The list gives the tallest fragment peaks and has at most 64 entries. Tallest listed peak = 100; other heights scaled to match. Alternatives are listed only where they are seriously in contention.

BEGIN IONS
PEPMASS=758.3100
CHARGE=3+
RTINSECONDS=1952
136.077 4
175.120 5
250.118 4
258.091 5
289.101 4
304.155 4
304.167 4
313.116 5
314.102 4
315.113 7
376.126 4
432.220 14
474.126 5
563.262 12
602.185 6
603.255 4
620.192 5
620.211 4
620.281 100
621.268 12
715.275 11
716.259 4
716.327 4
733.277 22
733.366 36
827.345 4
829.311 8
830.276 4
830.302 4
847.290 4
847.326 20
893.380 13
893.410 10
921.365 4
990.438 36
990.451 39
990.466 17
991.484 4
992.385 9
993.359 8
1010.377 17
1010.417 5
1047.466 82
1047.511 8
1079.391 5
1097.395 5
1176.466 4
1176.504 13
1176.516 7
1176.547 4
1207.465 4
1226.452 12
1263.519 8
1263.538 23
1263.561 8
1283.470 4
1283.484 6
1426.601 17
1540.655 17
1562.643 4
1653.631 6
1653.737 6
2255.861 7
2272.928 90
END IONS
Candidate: EDSC[+57.0215]QLNYSEGPC[+57.0215]LGMQER
Assignment confidence: 99%
Modifications: carbamidomethylation on C4 and carbamidomethylation on C13
Elemental formula: C90H141N27O36S3
Precursor error: -5.0 ppm
Share of listed intensity explained: 77%
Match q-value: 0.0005
Source protein: Protein AMBP (Ambp, Q07456)
Position in protein: 227-245
Species: Mus musculus
Observed mass: 2271.908 Da
Residues whose order the peaks leave open: E1-Q5
Explained peaks: 136.08 -> imm Y | 175.12 -> y1 | 258.09 -> internal PC[+57.0215] | 304.17 -> y2 | 314.10 -> b3-H2O | 315.11 -> internal GPC[+57.0215] | 376.13 -> internal SC[+57.0215]Q | 432.22 -> y3 | 474.13 -> b4-H2O | 563.26 -> y4 | 602.19 -> b5-H2O | 603.26 -> y5-NH3 | 620.19 -> b5 | 620.28 -> y5 | 715.28 -> b6-H2O | 716.26 -> b6-NH3 | 716.33 -> y6-NH3 | 733.28 -> b6 | 733.37 -> y6 | 829.31 -> b7-H2O | 830.30 -> b7-NH3 | 847.33 -> b7 | 893.41 -> y7 | 990.45 -> y8 | 992.39 -> b8-H2O | 993.36 -> b8-NH3 | 1010.38 -> b8 | 1047.47 -> y9 | 1079.39 -> b9-H2O | 1176.52 -> y10 | 1226.45 -> b10 | 1263.54 -> y11 | 1283.48 -> b11 | 1426.60 -> y12 | 1540.66 -> y13 | 1653.63 -> b14 | 1653.74 -> y14 | 2272.93 -> prec

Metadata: The origin of the sample is Mus musculus. Experimental condition: material: urine. Protein digestion was performed with trypsin. Instrument | TripleTOF 5600.